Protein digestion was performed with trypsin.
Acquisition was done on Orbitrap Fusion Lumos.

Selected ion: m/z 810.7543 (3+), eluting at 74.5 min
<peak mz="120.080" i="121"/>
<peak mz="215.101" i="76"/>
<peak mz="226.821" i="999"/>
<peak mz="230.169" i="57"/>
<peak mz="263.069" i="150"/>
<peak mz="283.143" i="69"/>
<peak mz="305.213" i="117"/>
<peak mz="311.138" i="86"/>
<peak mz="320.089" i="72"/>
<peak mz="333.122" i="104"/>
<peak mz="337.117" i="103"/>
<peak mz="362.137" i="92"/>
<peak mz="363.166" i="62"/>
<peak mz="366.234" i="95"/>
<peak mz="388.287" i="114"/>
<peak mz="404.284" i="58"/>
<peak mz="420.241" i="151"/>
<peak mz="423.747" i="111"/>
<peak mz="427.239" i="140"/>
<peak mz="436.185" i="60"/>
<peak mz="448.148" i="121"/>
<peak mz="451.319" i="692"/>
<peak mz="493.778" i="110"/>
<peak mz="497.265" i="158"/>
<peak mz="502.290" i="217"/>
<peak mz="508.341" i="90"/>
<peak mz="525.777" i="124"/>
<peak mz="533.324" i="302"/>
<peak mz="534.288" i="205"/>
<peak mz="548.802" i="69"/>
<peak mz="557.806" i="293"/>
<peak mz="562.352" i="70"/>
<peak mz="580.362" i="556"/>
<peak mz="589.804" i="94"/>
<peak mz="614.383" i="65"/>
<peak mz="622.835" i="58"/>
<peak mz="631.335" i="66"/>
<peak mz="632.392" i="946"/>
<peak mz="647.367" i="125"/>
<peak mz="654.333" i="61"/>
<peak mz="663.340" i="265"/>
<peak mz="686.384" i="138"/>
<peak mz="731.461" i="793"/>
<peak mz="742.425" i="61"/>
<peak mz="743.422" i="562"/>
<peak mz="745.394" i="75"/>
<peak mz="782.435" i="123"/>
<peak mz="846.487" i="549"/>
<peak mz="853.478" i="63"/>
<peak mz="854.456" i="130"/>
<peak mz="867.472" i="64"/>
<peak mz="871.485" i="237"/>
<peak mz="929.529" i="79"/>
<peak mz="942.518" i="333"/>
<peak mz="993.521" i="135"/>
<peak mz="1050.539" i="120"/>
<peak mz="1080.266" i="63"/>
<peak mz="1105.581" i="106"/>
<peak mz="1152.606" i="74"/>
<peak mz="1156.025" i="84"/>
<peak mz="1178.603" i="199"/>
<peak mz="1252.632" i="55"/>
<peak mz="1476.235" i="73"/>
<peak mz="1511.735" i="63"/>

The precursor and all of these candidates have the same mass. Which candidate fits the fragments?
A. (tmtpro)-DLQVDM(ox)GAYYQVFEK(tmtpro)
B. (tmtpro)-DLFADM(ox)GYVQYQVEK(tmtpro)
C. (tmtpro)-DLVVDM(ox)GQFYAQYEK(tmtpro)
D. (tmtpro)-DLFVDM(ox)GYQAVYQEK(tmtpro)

(tmtpro)-DLVVDM(ox)GQFYAQYEK(tmtpro), candidate C. Matched b and y ions: 4 for A, 4 for B, 14 for C and 5 for D.

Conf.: 99%
Peak identities: Imm-F = 120.080, internal VD = 215.101, internal DM(ox) = 263.069, internal FY-CO = 283.143, tag ion = 305.213, internal FY = 311.138, internal DM(ox)G = 320.089, internal M(ox)GQ = 333.122, internal VDM(ox) = 362.137, internal YAQ = 363.166, b1 = 420.241, y4-H2O^2 = 427.239, internal DM(ox)GQ = 448.148, y1 = 451.319, b2 = 533.324, y2-H2O = 562.352, y2 = 580.362, b3-H2O = 614.383, b3 = 632.392, b4 = 731.461, y3 = 743.422, b5 = 846.487, y4-H2O = 853.478, y4-NH3 = 854.456, y4 = 871.485, b6-CH4SO = 929.529, y5 = 942.518, b6 = 993.521, b7 = 1050.539, y6 = 1105.581, b8 = 1178.603